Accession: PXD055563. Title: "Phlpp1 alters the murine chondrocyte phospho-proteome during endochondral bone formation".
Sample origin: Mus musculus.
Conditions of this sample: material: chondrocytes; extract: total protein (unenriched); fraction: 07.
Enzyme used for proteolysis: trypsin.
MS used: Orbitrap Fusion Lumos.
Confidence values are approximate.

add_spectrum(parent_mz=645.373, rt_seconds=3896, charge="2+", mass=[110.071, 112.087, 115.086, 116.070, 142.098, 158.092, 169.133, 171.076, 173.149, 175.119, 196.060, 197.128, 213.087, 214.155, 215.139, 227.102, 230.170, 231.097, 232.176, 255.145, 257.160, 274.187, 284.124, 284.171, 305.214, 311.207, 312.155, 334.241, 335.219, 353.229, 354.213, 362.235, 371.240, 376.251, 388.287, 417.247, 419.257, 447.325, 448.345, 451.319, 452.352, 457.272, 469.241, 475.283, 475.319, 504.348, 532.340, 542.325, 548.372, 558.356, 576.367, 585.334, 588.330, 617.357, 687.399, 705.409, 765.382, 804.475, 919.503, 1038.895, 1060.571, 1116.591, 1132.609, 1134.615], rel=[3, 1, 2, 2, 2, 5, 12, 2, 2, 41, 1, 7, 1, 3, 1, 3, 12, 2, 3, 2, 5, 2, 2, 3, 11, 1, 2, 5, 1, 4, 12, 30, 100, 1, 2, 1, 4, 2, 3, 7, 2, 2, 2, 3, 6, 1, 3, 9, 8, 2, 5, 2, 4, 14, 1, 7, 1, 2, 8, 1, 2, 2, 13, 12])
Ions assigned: 175.12 (y1 +R) | 274.19 (y2 +V) | 371.24 (y3 +P) | 585.33 (y5 +VD) | 362.24 (b1 +[+304.2071]-G) | 475.32 (b2 +L) | 576.37 (b3 +T) | 705.41 (b4 +E) | 804.48 (b5 +V) | 919.50 (b6 +D) | 158.09 (y1-NH3) | 257.16 (y2-NH3) | 353.23 (y3-H2O) | 354.21 (y3-NH3) | 469.24 (y4-NH3) | 558.36 (b3-H2O) | 687.40 (b4-H2O) | 334.24 (a1) | 447.33 (a2) | 548.37 (a3) | 169.13 (int(PV-CO)) | 197.13 (int(PV)) | 213.09 (int(DP)) | 215.14 (int(LT)) | 231.10 (int(TE)) | 312.16 (int(VDP)) | 112.09 (imm. R-NH3) | 305.21 (cleaved tag)
Sequence: [+304.2071]-GLTEVDPVR (99%)
Formula: C50[13C]7H97N13[15N]2O18; Calculated mass: 1288.7312 Da; Explained intensity: 69%; Backbone bonds with an ion: 8 of 8; From protein: Elongator complex protein 1 (Elp1, Q7TT37); Order taken from the database: none